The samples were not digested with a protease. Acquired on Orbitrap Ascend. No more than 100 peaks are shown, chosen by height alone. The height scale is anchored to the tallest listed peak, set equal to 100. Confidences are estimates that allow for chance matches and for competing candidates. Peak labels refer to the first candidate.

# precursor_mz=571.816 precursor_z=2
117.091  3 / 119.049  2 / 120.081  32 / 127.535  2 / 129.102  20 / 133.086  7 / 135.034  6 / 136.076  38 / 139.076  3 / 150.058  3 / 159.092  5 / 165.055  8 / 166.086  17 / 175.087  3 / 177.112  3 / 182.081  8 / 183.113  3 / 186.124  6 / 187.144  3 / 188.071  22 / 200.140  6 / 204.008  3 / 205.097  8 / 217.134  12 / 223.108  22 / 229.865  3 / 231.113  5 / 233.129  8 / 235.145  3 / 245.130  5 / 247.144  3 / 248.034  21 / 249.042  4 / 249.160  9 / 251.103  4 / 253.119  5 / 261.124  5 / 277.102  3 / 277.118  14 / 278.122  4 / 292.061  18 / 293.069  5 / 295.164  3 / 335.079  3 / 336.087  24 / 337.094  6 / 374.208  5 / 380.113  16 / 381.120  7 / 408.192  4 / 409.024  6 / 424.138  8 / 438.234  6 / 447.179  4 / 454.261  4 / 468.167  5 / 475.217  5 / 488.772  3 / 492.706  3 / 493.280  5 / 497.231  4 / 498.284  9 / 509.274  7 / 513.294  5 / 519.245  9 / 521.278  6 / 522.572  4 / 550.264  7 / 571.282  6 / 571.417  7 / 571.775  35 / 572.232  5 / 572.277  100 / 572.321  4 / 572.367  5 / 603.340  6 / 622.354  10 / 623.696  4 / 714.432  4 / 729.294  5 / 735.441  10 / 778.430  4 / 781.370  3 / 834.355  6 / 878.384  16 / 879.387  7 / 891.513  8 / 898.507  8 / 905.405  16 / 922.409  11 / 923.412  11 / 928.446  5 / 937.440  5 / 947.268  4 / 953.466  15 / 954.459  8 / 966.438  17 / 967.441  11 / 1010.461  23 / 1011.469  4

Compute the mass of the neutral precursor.
M = (m/z − 1.00728) × 2 = 1141.617 Da.

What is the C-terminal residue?
Residue: alanine (A).

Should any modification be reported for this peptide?
Nope.

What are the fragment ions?
253.119 y2 +YA
438.234 y4 +GK
509.274 y5 +A
622.354 y6 +I
735.441 y7 +L
898.507 y8 +Y
498.284 y9(2+) +P
245.130 b2 +FP
408.192 b3 +Y
521.278 b4 +L
217.134 a2
493.280 a4
374.208 int. PYL
120.081 immonium F
136.076 immonium Y

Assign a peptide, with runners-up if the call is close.
1. FPYLIAGKYA (99%)

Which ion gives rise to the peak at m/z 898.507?
The ion y8 accounts for m/z 898.507: the last 8 residues (YLIAGKYA), charge 1+.